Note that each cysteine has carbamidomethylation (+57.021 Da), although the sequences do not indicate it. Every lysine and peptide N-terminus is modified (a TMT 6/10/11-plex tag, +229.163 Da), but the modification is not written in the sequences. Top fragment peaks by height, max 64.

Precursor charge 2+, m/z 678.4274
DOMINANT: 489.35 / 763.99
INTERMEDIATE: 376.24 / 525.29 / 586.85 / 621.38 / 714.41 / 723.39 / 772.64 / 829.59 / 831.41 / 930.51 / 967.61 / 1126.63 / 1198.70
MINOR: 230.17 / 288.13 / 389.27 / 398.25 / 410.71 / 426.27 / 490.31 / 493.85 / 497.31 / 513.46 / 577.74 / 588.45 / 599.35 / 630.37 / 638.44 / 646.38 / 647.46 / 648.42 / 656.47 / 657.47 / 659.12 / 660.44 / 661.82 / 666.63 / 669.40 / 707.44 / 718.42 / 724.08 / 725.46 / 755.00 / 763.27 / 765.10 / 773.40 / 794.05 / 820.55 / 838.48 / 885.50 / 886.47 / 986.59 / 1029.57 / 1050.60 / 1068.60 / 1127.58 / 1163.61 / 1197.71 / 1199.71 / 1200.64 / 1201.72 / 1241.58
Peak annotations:
y2 +LR	288.13
y3 +T	389.27
y6 +SLE	718.42
y7 +L	831.41
y8 +V	930.51
y9 +V	1029.57
b2 +PV	426.27
b3 +V	525.29
b4 +L	638.44
b5 +S	725.46
b6 +L	838.48
b7 +E	967.61
b8 +T	1068.60
b4-NH3	621.38
b5-H2O	707.44
b6-H2O	820.55
b8-H2O	1050.60
b9-H2O	1163.61
a2	398.25
a3	497.31
precursor-H2O^2+	669.40
Proposed sequence: PVVLSLETLR
ID confidence: confident, 99%
Modifications: only the fixed ones | Chemical formula: C59[13C]4H111N14[15N]O17 | Monoisotopic mass: 1354.8387 Da | Precursor error: +1.1 ppm | Intensity explained: 26% | Cleavages seen: 8 of 9 | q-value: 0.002 | From protein: Nesprin-2 (SYNE2, Q8WXH0) | Residues: 5305-5314 | Measured neutral mass: 1354.840 Da

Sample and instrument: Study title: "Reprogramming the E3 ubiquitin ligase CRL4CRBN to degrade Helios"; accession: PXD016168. In terms of species, the sample is from Homo sapiens. Conditions of this sample: run type: fraction series; strain: Jurkat; material: cells; health: T-cell acute lymphoblastic leukemia cell line; time: 4 hours; tmt channels: vehicle (DMSO) x3, ALV1 1 µM, ALV2 1 µM; fraction: 3. The proteins were cleaved with trypsin. MS instrument: Orbitrap Fusion Lumos | fragmentation: CID. Fragment tolerance: 0.5 m/z.